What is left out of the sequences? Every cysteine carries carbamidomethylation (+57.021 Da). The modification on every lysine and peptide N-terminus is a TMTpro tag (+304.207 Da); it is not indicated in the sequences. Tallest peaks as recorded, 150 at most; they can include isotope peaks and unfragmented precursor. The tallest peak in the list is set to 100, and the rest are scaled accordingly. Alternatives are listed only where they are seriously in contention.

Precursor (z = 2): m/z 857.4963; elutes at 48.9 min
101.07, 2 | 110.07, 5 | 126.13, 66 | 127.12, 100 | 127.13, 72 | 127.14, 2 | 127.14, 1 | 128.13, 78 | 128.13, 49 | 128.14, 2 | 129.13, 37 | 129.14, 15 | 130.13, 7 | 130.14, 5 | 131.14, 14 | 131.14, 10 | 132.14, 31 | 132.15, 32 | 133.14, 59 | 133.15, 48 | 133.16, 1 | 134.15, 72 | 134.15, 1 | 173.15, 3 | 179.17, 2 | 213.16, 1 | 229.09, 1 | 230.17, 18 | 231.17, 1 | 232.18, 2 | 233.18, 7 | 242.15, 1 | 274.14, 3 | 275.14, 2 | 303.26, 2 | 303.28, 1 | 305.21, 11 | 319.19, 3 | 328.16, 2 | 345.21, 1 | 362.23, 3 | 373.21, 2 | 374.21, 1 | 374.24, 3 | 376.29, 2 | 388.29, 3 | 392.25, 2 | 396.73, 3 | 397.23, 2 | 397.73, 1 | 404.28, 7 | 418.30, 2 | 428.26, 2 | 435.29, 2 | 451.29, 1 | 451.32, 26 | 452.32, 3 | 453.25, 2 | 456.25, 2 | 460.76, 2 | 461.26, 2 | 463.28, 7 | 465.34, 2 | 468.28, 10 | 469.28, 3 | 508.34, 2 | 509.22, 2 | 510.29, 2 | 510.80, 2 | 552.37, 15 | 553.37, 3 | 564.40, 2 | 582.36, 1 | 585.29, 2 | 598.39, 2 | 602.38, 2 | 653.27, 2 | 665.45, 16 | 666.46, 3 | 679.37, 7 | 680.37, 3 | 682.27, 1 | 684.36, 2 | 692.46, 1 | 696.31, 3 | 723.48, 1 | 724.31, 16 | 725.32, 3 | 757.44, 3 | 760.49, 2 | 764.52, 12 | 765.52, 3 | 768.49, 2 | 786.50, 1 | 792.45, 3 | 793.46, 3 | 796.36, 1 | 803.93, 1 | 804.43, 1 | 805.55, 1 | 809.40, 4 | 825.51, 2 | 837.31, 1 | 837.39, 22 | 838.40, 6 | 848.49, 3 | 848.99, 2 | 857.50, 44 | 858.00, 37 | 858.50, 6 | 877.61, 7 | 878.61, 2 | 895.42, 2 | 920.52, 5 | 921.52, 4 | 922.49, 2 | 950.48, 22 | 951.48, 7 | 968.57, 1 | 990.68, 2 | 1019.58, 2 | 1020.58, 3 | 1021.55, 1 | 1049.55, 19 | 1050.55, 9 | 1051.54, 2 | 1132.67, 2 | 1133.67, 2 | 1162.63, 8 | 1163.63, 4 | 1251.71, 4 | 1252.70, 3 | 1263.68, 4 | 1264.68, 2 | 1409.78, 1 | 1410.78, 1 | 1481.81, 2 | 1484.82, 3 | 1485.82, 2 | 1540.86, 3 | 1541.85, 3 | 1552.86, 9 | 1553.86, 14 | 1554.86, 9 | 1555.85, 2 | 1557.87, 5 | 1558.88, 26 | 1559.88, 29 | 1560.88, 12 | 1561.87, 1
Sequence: GTPWE(+14.02)GGLFK (0.40)
Peak identities: tag reporter (126.13) | tag reporter (127.12) | tag reporter (127.13) | tag reporter (127.14) | tag reporter (127.14) | tag reporter (128.13) | tag reporter (128.13) | tag reporter (128.14) | tag reporter (129.13) | tag reporter (129.14) | tag reporter (130.13) | tag reporter (130.14) | tag reporter (131.14) | tag reporter (131.14) | tag reporter (132.14) | tag reporter (132.15) | tag reporter (133.14) | tag reporter (133.15) | tag reporter (133.16) | tag reporter (134.15) | tag reporter (134.15) | intact tag (305.21) | b1 (362.23) | a2 (435.29) | y1 (451.32) | y1 iso1 (452.32) | b2 (463.28) | y2 (598.39) | y4 (768.49) | y5 (825.51) | precursor-H2O 2+ (848.49) | precursor-H2O 2+ iso1 (848.99) | precursor 2+ (857.50) | precursor 2+ iso1 (858.00) | precursor 2+ iso2 (858.50) | y6 (968.57) | y8 (1251.71) | y8 iso1 (1252.70) | b9 (1263.68) | b9 iso1 (1264.68)

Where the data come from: Sample from Homo sapiens. Thermal proteome profiling of 20 childhood B cell precursor acute lymphoblastic leukemia cell lines was used to detect functional proteoform groups from peptide melting curves and to link proteoform thermal stability to drug sensitivity. Each TMTpro 16-plex set combines eight heating temperatures (41–63 °C) of two cell lines and was deeply fractionated by HiRIEF before LC-MS/MS. Sample details: material: cells; health: childhood B cell precursor acute lymphoblastic leukemia; extract: soluble protein after heat treatment; fraction: 57. The digestion used trypsin. Fragment spectra were generated by HCD and measured on Q Exactive HF.